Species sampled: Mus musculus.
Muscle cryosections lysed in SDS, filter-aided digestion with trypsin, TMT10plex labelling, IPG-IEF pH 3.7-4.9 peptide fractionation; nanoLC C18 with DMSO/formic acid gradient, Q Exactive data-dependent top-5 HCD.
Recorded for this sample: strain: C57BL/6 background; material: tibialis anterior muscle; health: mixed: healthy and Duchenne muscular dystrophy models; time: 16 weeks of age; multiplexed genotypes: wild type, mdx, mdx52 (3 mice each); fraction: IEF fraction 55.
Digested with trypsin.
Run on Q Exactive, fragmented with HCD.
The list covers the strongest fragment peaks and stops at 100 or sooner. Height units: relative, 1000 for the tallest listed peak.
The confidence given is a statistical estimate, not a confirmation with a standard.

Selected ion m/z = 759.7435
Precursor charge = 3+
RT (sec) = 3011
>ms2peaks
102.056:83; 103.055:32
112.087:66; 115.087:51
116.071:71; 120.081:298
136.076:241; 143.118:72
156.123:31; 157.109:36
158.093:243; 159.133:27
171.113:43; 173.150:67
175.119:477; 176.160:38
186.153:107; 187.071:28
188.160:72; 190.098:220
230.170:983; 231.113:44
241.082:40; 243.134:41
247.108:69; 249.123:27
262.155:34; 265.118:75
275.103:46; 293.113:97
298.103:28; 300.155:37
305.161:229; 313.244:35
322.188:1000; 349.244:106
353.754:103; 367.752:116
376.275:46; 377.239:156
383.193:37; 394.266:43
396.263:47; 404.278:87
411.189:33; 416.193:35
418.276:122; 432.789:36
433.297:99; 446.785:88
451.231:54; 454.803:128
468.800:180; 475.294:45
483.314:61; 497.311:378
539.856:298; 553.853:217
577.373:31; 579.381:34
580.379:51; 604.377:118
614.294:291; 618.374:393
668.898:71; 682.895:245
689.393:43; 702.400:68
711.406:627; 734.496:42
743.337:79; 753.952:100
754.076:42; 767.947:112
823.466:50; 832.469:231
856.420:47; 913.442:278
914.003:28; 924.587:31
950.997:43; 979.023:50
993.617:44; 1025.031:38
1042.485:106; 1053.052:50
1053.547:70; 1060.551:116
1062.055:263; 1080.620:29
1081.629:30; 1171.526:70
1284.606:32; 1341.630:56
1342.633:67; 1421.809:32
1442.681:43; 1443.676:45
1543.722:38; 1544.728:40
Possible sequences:
1. (+229.16)-FK(+229.16)TTGLEEGIEYEFR, probability 0.99
Modifications: a TMT 6/10/11-plex tag on the N-terminus and a TMT 6/10/11-plex tag on K2
Formula: C99[13C]8H163N21[15N]2O31
Monoisotopic mass: 2276.2094 Da
Explained intensity: 72%
Cleavages seen: 14 of 14
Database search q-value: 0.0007
Taxon: Mus musculus
Observed mass: 2276.209 Da
What each peak is:
  175.119 y1
  322.188 y2
  451.231 y3
  614.294 y4
  743.337 y5
  856.420 y6
  913.442 y7
  1042.485 y8
  1171.526 y9
  1284.606 y10
  1341.630 y11
  1442.681 y12
  1543.722 y13
  950.997 y14^2
  377.239 b1
  734.496 b2
  367.752 b2^2
  418.276 b3^2
  468.800 b4^2
  993.617 b5
  497.311 b5^2
  553.853 b6^2
  618.374 b7^2
  682.895 b8^2
  1421.809 b9
  711.406 b9^2
  767.947 b10^2
  832.469 b11^2
  914.003 b12^2
  157.109 y1-18
  158.093 y1-17
  305.161 y2-17
  702.400 b9-18^2
  823.466 b11-18^2
  349.244 a1
  754.076 precursor-17^3
  143.118 int(GL-28)
  171.113 int(GL)
  187.071 int(EG)
  243.134 int(LE)
  265.118 int(EY-28)
  275.103 int(EY-18)
  293.113 int(EY)
  300.155 int(GLE)
  102.056 E immonium
  112.087 R-17 immonium
  120.081 F immonium
  136.076 Y immonium
  230.170 cleaved tag
  1342.633 y11+i
  1443.676 y12+i
  1544.728 y13+i